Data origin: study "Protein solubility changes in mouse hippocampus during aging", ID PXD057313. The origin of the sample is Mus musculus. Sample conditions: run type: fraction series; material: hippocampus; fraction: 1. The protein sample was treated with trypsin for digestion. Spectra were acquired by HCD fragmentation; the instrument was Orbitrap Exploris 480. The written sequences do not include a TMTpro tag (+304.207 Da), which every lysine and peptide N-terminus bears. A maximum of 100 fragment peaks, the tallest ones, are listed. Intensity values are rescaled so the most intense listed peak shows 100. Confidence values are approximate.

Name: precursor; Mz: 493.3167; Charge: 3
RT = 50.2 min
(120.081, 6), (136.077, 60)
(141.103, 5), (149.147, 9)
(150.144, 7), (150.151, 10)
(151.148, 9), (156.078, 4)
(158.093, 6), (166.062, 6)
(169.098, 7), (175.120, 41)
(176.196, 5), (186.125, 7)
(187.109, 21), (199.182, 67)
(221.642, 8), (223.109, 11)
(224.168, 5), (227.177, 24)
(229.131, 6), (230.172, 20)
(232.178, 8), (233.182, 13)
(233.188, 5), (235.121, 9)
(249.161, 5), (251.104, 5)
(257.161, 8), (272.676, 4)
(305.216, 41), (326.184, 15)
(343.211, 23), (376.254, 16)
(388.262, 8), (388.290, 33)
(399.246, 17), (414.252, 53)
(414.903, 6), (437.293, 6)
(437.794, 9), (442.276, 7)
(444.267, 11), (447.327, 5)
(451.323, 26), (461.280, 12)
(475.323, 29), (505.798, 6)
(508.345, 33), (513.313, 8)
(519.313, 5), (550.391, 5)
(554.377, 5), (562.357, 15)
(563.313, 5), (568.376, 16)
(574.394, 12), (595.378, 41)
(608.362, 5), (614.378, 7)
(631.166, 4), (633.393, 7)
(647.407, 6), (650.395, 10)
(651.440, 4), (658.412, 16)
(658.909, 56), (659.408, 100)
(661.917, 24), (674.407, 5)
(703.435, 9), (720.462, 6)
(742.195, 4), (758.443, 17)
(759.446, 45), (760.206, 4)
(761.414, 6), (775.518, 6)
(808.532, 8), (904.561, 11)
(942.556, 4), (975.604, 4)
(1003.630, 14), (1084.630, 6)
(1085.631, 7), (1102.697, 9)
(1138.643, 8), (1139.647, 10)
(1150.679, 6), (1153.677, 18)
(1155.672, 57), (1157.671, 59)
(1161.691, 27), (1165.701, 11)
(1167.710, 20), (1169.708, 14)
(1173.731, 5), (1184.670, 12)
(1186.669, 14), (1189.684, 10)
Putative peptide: AVVEKPAR [fairly high]
Formula: C54[13C]14H118N14[15N]4O17
Precursor error: +0.6 ppm
Explained intensity: 18%
Backbone bonds with an ion: 6 of 7
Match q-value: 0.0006
Order taken from the database: P6-A7
Peaks accounted for: 158.093 y1-NH3, 175.120 y1, 229.131 y2-NH3, 305.216 cleaved tag, 326.184 y3-NH3, 343.211 y3, 376.254 b1, 388.262 y4^2+, 444.267 y5-NH3^2+, 447.327 a2, 475.323 b2, 568.376 b5^2+, 574.394 b3, 703.435 b4, 775.518 y4, 904.561 y5, 1003.630 y6, 1102.697 y7